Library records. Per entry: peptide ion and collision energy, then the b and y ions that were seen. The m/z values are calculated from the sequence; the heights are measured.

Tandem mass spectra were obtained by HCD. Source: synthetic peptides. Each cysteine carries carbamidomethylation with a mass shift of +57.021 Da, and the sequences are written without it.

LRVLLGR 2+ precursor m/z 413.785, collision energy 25
175.1190[0.33] = y1, 232.1404[0.11] = y2, 270.1924[0.22] = b2, 345.2245[0.17] = y3, 357.2427[0.15] = y6²⁺,
369.2609[0.06] = b3, 458.3085[0.32] = y4, 482.3449[0.20] = b4, 557.3770[1.00] = y5, 595.4290[0.43] = b5,
652.4504[0.42] = b6

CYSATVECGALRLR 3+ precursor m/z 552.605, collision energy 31
175.1190[0.04] = y1, 288.2030[0.01] = y2, 324.1013[0.07] = b2, 343.2270[0.01] = y6²⁺, 411.1333[0.04] = b3,
423.2423[0.04] = y7²⁺, 487.7636[0.05] = y8²⁺, 537.2979[0.09] = y9²⁺, 587.8217[0.21] = y10²⁺, 623.3403[0.20] = y11²⁺,
666.8563[1.00] = y12²⁺, 685.4468[0.01] = y6, 748.3879[0.13] = y13²⁺, 845.4774[0.01] = y7

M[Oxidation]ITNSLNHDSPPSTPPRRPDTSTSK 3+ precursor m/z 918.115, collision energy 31
147.1128[0.13] = y1, 261.1267[0.28] = b2, 362.1744[0.17] = b3, 523.2722[0.17] = y5, 563.2494[0.13] = b5,
621.3335[0.12] = y11²⁺, 812.4261[0.35] = y15²⁺, 855.9421[0.89] = y16²⁺, 913.4556[0.44] = y17²⁺, 981.9850[0.47] = y18²⁺,
1039.0065[0.71] = y19²⁺, 1095.5486[0.40] = y20²⁺, 1115.5371[0.10] = b20²⁺, 1129.4943[0.11] = b10, 1139.0646[0.29] = y21²⁺,
1196.0861[0.37] = y22²⁺, 1246.6099[1.00] = y23²⁺

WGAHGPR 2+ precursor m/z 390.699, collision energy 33
175.1190[0.67] = y1, 233.6297[0.39] = y4²⁺, 244.1080[0.10] = b2, 269.1483[0.07] = y5²⁺, 272.1717[0.11] = y2,
297.6590[0.31] = y6²⁺, 329.1932[1.00] = y3, 466.2521[0.38] = y4, 537.2892[0.22] = y5, 594.3107[0.98] = y6

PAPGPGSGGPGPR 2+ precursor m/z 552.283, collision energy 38
169.0972[0.29] = b2, 175.1190[0.20] = y1, 266.1499[0.02] = b3, 272.1717[0.04] = y2, 323.1714[0.03] = b4,
391.2012[1.00] = y9²⁺, 419.7119[0.28] = y10²⁺, 426.2459[0.06] = y4, 468.2383[0.91] = y11²⁺, 483.2674[0.06] = y5,
503.7569[0.08] = y12²⁺, 540.2889[0.18] = y6, 627.3209[0.19] = y7, 684.3423[0.40] = y8, 781.3951[0.40] = y9,
838.4166[0.69] = y10, 935.4694[0.40] = y11, 1006.5065[0.06] = y12

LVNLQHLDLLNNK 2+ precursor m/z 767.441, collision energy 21
147.1128[0.10] = y1, 213.1598[0.14] = b2, 261.1557[0.18] = y2, 327.2027[0.40] = b3, 375.1987[0.38] = y3,
440.2867[0.18] = b4, 467.2613[0.04] = b8²⁺, 483.7720[0.01] = y8²⁺, 488.2827[0.19] = y4, 547.8013[0.02] = y9²⁺,
568.3453[0.18] = b5, 601.3668[0.36] = y5, 604.3433[0.08] = y10²⁺, 637.3668[0.04] = b11²⁺, 661.3647[1.00] = y11²⁺,
694.3882[0.09] = b12²⁺, 705.4042[0.20] = b6, 710.8990[0.14] = y12²⁺, 716.3937[0.46] = y6, 818.4883[0.19] = b7,
829.4778[0.21] = y7, 933.5153[0.30] = b8, 966.5367[0.43] = y8, 1046.5994[0.18] = b9, 1094.5953[0.22] = y9,
1159.6833[0.24] = b10, 1207.6793[0.09] = y10, 1273.7263[0.12] = b11, 1321.7223[0.08] = y11

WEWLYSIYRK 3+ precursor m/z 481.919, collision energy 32
147.1128[0.18] = y1, 316.1292[0.31] = b2, 333.7003[0.13] = y5²⁺, 415.2320[0.09] = y6²⁺, 466.2773[0.56] = y3,
471.7740[0.08] = y7²⁺, 502.2085[0.12] = b3, 564.8137[0.08] = y8²⁺, 579.3613[0.32] = y4, 615.2925[0.06] = b4,
629.3350[0.07] = y9²⁺, 666.3933[1.00] = y5, 829.4567[0.76] = y6, 942.5407[0.21] = y7

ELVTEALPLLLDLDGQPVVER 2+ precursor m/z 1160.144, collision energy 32
175.1190[0.10] = y1, 243.1339[0.21] = b2, 304.1616[0.07] = y2, 342.2024[0.08] = b3, 403.2299[0.07] = y3,
443.2500[0.04] = b4, 572.2926[0.05] = b5, 599.3511[0.31] = y5, 643.3297[0.19] = b6, 677.3723[0.01] = y12²⁺,
727.4097[0.03] = y6, 756.4138[0.05] = b7, 782.4407[0.02] = y14²⁺, 784.4312[0.66] = y7, 838.9827[0.01] = y15²⁺,
853.4666[0.01] = b8, 899.4581[0.11] = y8, 966.5506[0.02] = b9, 1012.5422[0.26] = y9, 1079.6346[0.01] = b10,
1127.5691[0.19] = y10, 1240.6532[0.18] = y11, 1353.7373[0.09] = y12, 1466.8213[0.04] = y13, 1563.8740[1.00] = y14,
1676.9581[0.09] = y15, 1747.9952[0.06] = y16, 1877.0378[0.02] = y17, 1978.0856[0.01] = y18

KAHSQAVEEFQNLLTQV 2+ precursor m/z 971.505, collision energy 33
118.0863[0.03] = y1, 200.1394[0.16] = b2, 246.1448[0.30] = y2, 337.1983[0.15] = b3, 347.1925[0.40] = y3,
426.2221[0.03] = b8²⁺, 460.2766[0.05] = y4, 490.7434[0.11] = b9²⁺, 552.2889[0.11] = b5, 564.2776[0.18] = b10²⁺,
623.3260[0.17] = b6, 628.3069[0.47] = b11²⁺, 685.3284[1.00] = b12²⁺, 722.3944[0.36] = b7, 741.8704[0.73] = b13²⁺,
798.4125[0.16] = b14²⁺, 848.9363[0.11] = b15²⁺, 851.4370[0.20] = b8, 912.9656[0.03] = b16²⁺, 980.4796[0.27] = b9,
1127.5480[0.19] = b10, 1255.6066[0.12] = b11, 1369.6495[0.09] = b12, 1482.7335[0.07] = b13, 1595.8176[0.04] = b14

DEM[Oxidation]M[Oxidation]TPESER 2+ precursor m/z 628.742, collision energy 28
175.1190[0.10] = y1, 245.0768[0.11] = b2, 391.1936[0.14] = y3, 392.1122[0.21] = b3, 506.7073[0.53] = y8²⁺,
539.1476[0.10] = b4, 617.2889[1.00] = y5, 640.1953[0.12] = b5, 718.3366[0.29] = y6, 865.3720[0.24] = y7

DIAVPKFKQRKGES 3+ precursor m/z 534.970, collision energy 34
106.0499[0.04] = y1, 229.1183[0.25] = b2, 300.1554[0.17] = b3, 399.2238[0.01] = b4, 416.7354[0.01] = y7²⁺,
420.2089[0.02] = y4, 490.2696[0.04] = y8²⁺, 554.3171[0.06] = y9²⁺, 576.3100[0.02] = y5, 602.8435[1.00] = y10²⁺,
652.3777[0.14] = y11²⁺, 687.8962[0.55] = y12²⁺, 704.3686[0.03] = y6, 744.4383[0.01] = y13²⁺, 749.4304[0.01] = b13²⁺,
832.4636[0.03] = y7, 979.5320[0.06] = y8, 1107.6270[0.01] = y9, 1204.6797[0.02] = y10

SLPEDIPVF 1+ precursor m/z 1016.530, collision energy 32
166.0863[0.02] = y1, 201.1234[0.06] = b2, 265.1547[0.13] = y2, 298.1761[0.03] = b3, 362.2074[0.79] = y3,
427.2187[1.00] = b4, 475.2915[0.07] = y4, 542.2457[0.26] = b5, 655.3297[0.09] = b6, 752.3825[0.01] = b7,
816.4138[0.04] = y7

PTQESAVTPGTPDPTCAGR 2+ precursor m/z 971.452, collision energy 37
175.1190[0.03] = y1, 199.1077[0.07] = b2, 232.1404[0.02] = y2, 303.1775[0.03] = y3, 327.1663[0.09] = b3,
456.2089[0.14] = b4, 463.2082[0.03] = y4, 543.2409[0.05] = b5, 614.2780[0.06] = b6, 661.3086[1.00] = y6,
713.3464[0.02] = b7, 873.3883[0.07] = y8, 974.4360[0.02] = y9, 1031.4575[0.03] = y10, 1128.5103[0.32] = y11,
1229.5579[0.14] = y12, 1328.6263[0.08] = y13, 1399.6635[0.05] = y14, 1486.6954[0.04] = y15, 1615.7380[0.02] = y16